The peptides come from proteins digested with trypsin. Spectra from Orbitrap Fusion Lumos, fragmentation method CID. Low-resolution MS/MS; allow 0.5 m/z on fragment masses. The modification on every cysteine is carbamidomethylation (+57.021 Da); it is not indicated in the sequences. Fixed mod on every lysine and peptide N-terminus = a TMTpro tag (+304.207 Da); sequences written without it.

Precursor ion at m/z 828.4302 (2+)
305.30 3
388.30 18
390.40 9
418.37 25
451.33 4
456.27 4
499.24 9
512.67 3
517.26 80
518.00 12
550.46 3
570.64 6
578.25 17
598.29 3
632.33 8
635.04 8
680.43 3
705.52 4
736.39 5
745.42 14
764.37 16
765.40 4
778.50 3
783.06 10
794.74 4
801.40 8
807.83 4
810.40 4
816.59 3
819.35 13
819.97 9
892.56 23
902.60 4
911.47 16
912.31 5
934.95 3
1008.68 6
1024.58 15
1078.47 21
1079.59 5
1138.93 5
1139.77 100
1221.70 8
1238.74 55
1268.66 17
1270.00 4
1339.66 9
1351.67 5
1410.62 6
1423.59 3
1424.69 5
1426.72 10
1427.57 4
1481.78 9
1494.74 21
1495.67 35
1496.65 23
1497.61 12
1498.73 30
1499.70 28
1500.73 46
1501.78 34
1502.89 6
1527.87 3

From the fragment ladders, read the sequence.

The precursor at m/z 828.4302, charge 2+, has a neutral mass of 1654.846 Da.

Beginning at water plus a proton (19.018), read the y ions from the C-terminus:
y? 388.30: +369.28 = an open gap
y? 517.26: +128.96 = E
y? 632.33: +115.07 = D
y? 745.42: +113.09 = L/I
y? 892.56: +147.14 = F
y? 1078.47: +185.91 = W
y? 1238.74: +160.27 = C(+57.02)
Between the last y ion and the whole peptide (MH+): 417.11 = L/I with the terminal +304.21

b ions: N-terminus first, starting mass one proton (1.007):
b1 418.37: +417.36 = L/I with the terminal +304.21
b2 578.25: +159.88 = C(+57.02)
b3 764.37: +186.12 = W
b4 911.47: +147.10 = F
b5 1024.58: +113.11 = L/I
b6 1139.77: +115.19 = D
b7 1268.66: +128.89 = E
b8 1339.66: +71.00 = A
b9 1410.62: +70.96 = A
b10 1481.78: +71.16 = A
From the last b ion up to MH+ less water: 156.06 = R

Spectrum assigned to LCWFLDEAAAR (calc. 1654.846 Da). These steps cannot tell L from I.

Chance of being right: 99%
Fragment ions: 388.30 is y4, 390.40 is a1, 418.37 is b1, 499.24 is y5-18, 517.26 is y5, 550.46 is a2, 578.25 is b2, 632.33 is y6, 736.39 is a3, 745.42 is y7, 764.37 is b3, 765.40 is b3 isotope, 819.35 is prec-18^2, 892.56 is y8, 911.47 is b4, 912.31 is b4 isotope, 1024.58 is b5, 1078.47 is y9, 1079.59 is y9 isotope, 1139.77 is b6, 1221.70 is y10-17, 1238.74 is y10, 1268.66 is b7, 1339.66 is b8, 1410.62 is b9, 1481.78 is b10